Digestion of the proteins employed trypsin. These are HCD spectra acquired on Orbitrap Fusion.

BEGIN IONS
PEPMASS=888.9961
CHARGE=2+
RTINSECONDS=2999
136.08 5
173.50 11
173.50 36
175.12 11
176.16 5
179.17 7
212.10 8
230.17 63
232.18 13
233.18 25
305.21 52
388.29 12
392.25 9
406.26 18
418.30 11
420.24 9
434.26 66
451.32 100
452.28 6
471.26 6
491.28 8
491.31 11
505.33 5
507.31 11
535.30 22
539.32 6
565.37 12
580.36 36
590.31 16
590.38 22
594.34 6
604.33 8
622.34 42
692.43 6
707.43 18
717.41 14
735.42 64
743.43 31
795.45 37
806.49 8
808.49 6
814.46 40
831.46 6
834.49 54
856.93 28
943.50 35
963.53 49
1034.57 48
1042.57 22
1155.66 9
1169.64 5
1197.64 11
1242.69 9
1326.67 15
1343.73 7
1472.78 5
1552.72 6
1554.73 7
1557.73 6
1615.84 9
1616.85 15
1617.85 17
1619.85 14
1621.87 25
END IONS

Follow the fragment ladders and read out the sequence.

Precursor m/z 888.9961 at 2+ works out to 1775.978 Da neutral mass.

Reading the y ions from the C-terminus, with water plus a proton (19.018) as the start:
y1 451.32: +432.30 = K(+304.21)
y2 580.36: +129.04 = E
y3 743.43: +163.07 = Y
y4 814.46: +71.03 = A
y5 943.50: +129.04 = E
y6 1042.57: +99.07 = V
y7 1155.66: +113.09 = L/I
y8 1242.69: +87.03 = S
y9 1343.73: +101.04 = T
From the last y ion to the whole peptide (MH+): 433.25 = E with the terminal +304.21

b series | from N-terminus | start H+ (1.007):
b1 434.26: +433.25 = E with the terminal +304.21
b2 535.30: +101.04 = T
b3 622.34: +87.04 = S
b4 735.42: +113.08 = L/I
b5 834.49: +99.07 = V
b6 963.53: +129.04 = E
b7 1034.57: +71.04 = A
b8 1197.64: +163.07 = Y
b9 1326.67: +129.03 = E
Spacing between the final b ion and MH+ minus water: 432.30 = K(+304.21)

The peptide [TMTpro]-ETSLVEAYEK[TMTpro] is the match, with a theoretical mass of 1775.980 Da. The masses do not tell L from I, so that choice is not read from the ladders.

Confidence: very high
Peak assignments: 451.32 -> y1, 580.36 -> y2, 743.43 -> y3, 814.46 -> y4, 943.50 -> y5, 1042.57 -> y6, 1155.66 -> y7, 1242.69 -> y8, 1343.73 -> y9, 434.26 -> b1, 535.30 -> b2, 622.34 -> b3, 735.42 -> b4, 834.49 -> b5, 963.53 -> b6, 1034.57 -> b7, 1197.64 -> b8, 1326.67 -> b9, 604.33 -> b3-H2O, 717.41 -> b4-H2O, 406.26 -> a1, 507.31 -> a2, 594.34 -> a3, 707.43 -> a4, 806.49 -> a5, 1169.64 -> a8, 136.08 -> Imm-Y, 305.21 -> intact tag